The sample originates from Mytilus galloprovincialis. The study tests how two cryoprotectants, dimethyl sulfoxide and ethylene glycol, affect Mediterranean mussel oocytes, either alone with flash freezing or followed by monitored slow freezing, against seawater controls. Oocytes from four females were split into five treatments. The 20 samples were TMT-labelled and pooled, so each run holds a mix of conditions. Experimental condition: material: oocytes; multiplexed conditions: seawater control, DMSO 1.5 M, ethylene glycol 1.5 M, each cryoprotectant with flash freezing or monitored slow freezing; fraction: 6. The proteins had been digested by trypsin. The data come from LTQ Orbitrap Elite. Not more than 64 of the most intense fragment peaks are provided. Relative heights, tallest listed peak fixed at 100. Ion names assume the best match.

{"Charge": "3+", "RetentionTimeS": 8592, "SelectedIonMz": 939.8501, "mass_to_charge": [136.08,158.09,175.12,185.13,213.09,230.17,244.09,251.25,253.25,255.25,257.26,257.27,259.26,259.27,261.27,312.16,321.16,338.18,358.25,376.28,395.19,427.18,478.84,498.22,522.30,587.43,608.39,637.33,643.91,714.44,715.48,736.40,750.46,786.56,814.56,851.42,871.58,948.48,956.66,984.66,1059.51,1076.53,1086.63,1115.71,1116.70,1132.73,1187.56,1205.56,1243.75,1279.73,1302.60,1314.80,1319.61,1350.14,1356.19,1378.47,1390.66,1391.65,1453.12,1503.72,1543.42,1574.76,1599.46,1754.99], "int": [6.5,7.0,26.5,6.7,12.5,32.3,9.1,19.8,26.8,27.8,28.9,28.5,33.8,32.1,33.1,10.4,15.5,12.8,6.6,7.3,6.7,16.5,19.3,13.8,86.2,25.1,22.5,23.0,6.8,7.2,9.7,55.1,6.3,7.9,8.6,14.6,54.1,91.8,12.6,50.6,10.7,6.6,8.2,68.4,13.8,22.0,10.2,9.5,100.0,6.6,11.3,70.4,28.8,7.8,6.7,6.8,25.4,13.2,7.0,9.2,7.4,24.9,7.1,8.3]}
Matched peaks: 175.12 -> y1 +R | 338.18 -> y2 +Y | 522.30 -> y4 +AI | 637.33 -> y5 +D | 736.40 -> y6 +V | 851.42 -> y7 +D | 948.48 -> y8 +P | 1076.53 -> y9 +Q | 1205.56 -> y10 +E | 1319.61 -> y11 +N | 1390.66 -> y12 +A | 1574.76 -> y14 +AL | 587.43 -> b1 +(tmt)-K(tmt) | 715.48 -> b2 +Q | 358.25 -> b2++ | 814.56 -> b3 +V | 871.58 -> b4 +G | 984.66 -> b5 +I | 1115.71 -> b6 +M | 1243.75 -> b7 +Q | 1314.80 -> b8 +A | 714.44 -> b9++ +L | 158.09 -> y1-NH3 | 321.16 -> y2-NH3 | 1059.51 -> y9-NH3 | 1187.56 -> y10-H2O | 1302.60 -> y11-NH3 | 786.56 -> a3 | 956.66 -> a5 | 185.13 -> int. AL | 213.09 -> int. PD | 244.09 -> int. NE | 312.16 -> int. PDV | 427.18 -> int. PDVD | 498.22 -> int. PDVDA | 136.08 -> immonium Y | 230.17 -> tag ion
Candidates, best first: {"(tmt)-K(tmt)QVGIMQALANEQPDVDAIYR": "99%"}
Modified residues: a TMT 6/10/11-plex tag on the N-terminus and a TMT 6/10/11-plex tag on K1; Chemical formula: C118[13C]8H207N31[15N]2O37S; Calculated monoisotopic mass: 2816.5260 Da; Bond coverage: 19 of 20; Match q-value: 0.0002; Protein match: Uncharacterized protein (MGAL_10B085410, A0A8B6G8K2); Order taken from the database: A18-I19